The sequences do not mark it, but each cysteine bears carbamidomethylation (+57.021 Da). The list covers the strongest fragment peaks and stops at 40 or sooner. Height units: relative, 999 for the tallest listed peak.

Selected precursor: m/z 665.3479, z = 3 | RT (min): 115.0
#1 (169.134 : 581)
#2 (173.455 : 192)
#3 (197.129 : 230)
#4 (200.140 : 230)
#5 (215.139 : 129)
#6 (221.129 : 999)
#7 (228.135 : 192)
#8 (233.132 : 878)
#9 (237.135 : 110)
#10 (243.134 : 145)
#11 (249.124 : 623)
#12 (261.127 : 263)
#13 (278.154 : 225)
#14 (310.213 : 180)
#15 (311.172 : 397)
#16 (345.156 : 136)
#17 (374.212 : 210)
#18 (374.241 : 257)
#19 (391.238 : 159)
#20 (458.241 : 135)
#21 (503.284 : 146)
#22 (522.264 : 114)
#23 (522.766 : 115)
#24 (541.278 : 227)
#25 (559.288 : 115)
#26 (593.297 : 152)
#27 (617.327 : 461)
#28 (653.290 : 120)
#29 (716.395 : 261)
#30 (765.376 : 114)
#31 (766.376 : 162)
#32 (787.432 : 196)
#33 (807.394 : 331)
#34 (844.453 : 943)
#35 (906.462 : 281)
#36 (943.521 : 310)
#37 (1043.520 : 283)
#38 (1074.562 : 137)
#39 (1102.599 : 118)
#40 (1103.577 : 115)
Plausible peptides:
* TFLPVNFTMVGAVNEGGIK: 90%
Modified residues: none
Chemical formula: C91H144N22O26S
Precursor mass error: -6.2 ppm
Intensity explained: 49%
Backbone bonds with an ion: 9 of 18
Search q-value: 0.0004
Species: Fusobacterium nucleatum
Precursor neutral mass: 1993.022 Da
Residues whose order the peaks leave open: T1-F2, L3-T8, G16-K19
Peak identities: 374.24 (y4) | 503.28 (y5) | 617.33 (y6) | 716.40 (y7) | 787.43 (y8) | 844.45 (y9) | 943.52 (y10) | 1074.56 (y11) | 249.12 (b2) | 221.13 (a2) | 228.14 (int. VGA) | 310.21 (int. LPV) | 311.17 (int. PVN) | 458.24 (int. PVNF) | 559.29 (int. PVNFT)
Probable second peptide in the scan: M[Oxidation]LLEYGLIHVVDSDLMK/3 at m/z 664.68, with 261.13 (b2) | 278.15 (y2) | 374.21 (b3) | 391.24 (y3) | 593.30 (y5) | 807.39 (y7) | 906.46 (y8) | 1043.52 (y9)

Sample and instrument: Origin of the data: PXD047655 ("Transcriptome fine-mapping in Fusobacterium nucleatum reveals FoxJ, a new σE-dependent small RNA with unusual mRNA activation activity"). Species of origin: Fusobacterium nucleatum subsp. nucleatum ATCC 23726. Sample conditions: strain: ATCC 23726; material: cells; genome: NZ_CP028109.1. Digestion of the proteins employed trypsin. Instrument: Orbitrap Fusion (fragmentation by HCD).